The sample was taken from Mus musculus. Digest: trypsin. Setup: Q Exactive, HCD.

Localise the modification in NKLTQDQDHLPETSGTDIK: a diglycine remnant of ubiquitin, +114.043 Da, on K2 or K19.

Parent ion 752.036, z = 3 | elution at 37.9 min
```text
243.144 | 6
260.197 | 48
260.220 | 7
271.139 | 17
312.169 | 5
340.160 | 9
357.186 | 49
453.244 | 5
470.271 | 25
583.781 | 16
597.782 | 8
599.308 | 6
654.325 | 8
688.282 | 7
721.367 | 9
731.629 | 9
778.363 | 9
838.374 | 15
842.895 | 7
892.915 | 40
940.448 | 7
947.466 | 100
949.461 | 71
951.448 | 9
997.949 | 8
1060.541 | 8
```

b2 at 357.186, y9 at 947.466 and y17 2+ at 949.461 will fit K2 but will not fit K19. The site is K2: NK(gg)LTQDQDHLPETSGTDIK.

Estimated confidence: 0.99
Assignments: {"260.197": "y2", "340.160": "b2-NH3", "357.186": "b2", "453.244": "b3-NH3", "470.271": "b3", "597.782": "b9 2+", "599.308": "y11 2+", "654.325": "b10 2+", "721.367": "y7", "778.363": "y14 2+", "892.915": "y16 2+", "940.448": "b16 2+", "947.466": "y9", "949.461": "y17 2+", "997.949": "b17 2+", "1060.541": "y10"}